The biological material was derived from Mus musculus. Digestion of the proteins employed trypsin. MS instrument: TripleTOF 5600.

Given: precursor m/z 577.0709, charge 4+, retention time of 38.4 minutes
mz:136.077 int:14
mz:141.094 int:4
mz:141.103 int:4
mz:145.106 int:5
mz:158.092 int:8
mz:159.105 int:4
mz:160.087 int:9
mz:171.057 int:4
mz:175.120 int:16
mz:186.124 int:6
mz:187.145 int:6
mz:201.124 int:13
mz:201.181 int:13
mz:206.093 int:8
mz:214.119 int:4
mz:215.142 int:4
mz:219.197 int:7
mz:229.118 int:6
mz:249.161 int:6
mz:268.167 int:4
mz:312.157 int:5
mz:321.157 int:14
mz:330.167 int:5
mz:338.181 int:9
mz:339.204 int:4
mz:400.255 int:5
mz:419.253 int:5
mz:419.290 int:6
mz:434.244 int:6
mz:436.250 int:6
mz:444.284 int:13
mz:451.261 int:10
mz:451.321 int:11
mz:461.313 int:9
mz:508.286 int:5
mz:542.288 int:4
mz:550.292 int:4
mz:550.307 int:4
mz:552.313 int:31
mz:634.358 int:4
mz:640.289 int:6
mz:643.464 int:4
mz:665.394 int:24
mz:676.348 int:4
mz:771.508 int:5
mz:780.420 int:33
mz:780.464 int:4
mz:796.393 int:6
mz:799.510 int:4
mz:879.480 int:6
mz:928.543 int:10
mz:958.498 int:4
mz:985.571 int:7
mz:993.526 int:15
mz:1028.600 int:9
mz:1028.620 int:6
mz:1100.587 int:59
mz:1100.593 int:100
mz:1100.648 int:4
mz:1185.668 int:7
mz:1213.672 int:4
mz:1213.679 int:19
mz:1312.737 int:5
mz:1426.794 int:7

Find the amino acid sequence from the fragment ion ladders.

The uncharged mass of the precursor at m/z 577.0709 (4+) is 2304.254 Da.

Beginning at water plus a proton (19.018), read the y ions from the C-terminus:
y1 175.120: +156.102 = R
y2 338.181: +163.061 = Y
y3 451.261: +113.080 = L/I
y4 552.313: +101.052 = T
y5 665.394: +113.081 = L/I
y6 780.420: +115.026 = D
y7 879.480: +99.060 = V
y8 993.526: +114.046 = N
Last y -> MH+ (whole peptide): 1311.74 = an unresolved gap

b series, read from the N-terminus, starting from a proton (1.007):
b1 461.313: +460.306 = R with the terminal +304.21
b 799.510: +338.197 = an unresolved gap
b 928.543: +129.033 = E
b 985.571: +57.028 = G
b 1100.593: +115.022 = D
b 1213.679: +113.086 = L/I
b 1312.737: +99.058 = V
b 1426.794: +114.057 = N

So far the sequence reads [iTRAQ8plex]-R{338.197}EGDLVNVDLTLYR, with masses in place of the unread parts. L = Leu or Ile.

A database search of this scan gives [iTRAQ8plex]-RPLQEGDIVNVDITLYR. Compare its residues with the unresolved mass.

- PLQ: calculated 338.195, observed 338.197
Its calculated mass is 2304.274 Da, and the precursor gives 2304.254.

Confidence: 99%
Fragment matches: 136.077 = imm. Y; 158.092 = y1-NH3; 175.120 = y1; 186.124 = internal VN-CO; 201.124 = internal DI-CO; 214.119 = internal VN; 229.118 = internal DI; 321.157 = y2-NH3; 338.181 = y2; 339.204 = internal PLQ; 400.255 = b4^2; 434.244 = y3-NH3; 451.261 = y3; 461.313 = b1; 542.288 = b7-NH3^2; 552.313 = y4; 640.289 = internal PLQEGD; 643.464 = a3; 665.394 = y5; 771.508 = a4; 780.420 = y6; 799.510 = b4; 879.480 = y7; 928.543 = b5; 985.571 = b6; 993.526 = y8; 1100.593 = b7; 1213.679 = b8; 1312.737 = b9; 1426.794 = b10